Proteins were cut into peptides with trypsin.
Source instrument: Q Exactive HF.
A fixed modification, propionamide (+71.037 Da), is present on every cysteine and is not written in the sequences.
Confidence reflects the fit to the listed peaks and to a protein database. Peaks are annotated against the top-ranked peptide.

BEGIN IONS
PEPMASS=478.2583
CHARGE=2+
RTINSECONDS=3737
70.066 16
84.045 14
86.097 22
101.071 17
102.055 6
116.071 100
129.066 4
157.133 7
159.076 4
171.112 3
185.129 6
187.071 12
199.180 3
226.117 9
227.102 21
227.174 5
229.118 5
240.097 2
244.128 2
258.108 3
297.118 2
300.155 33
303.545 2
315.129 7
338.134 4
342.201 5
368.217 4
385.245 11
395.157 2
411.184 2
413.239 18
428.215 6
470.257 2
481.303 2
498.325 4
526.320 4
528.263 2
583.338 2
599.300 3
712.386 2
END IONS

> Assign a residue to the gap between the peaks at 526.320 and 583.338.
The gap amounts to 57.018; the matching residue is glycine (G) at residue mass 57.021.

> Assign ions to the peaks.
y1 = 116.071 | y2 = 244.128 | b2 = 185.129 | b3 = 300.155 | b4 = 413.239 | b5 = 526.320 | b6 = 583.338 | b7 = 712.386 | y2-H2O = 226.117 | y2-NH3 = 227.102 | a2 = 157.133 | a4 = 385.245 | a5 = 498.325 | AD-CO internal = 159.076 | LG internal = 171.112 | AD internal = 187.071 | LL-CO internal = 199.180 | LL internal = 227.174 | DL internal = 229.118 | EQ-H2O internal = 240.097 | EQ internal = 258.108 | GEQ-H2O internal = 297.118 | GEQ internal = 315.129 | DLL internal = 342.201 | LGEQ internal = 428.215 | Imm-P = 70.066 | Imm-E-H2O = 84.045 | Imm-L/I = 86.097 | Imm-Q = 101.071 | Imm-E = 102.055

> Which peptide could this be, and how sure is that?
#1 LADLLGEQP, 99%

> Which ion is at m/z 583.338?
m/z 583.338 is due to b6, that is, the first 6 residues (LADLLG), charge 1+.

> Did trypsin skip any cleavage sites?
None present.

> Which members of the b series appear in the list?
b2, b3, b4, b5, b6 and b7.

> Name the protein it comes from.
2-oxo-4-hydroxy-4-carboxy-5-ureidoimidazoline decarboxylase (URAD, F1MIY5), residues 162 to 170.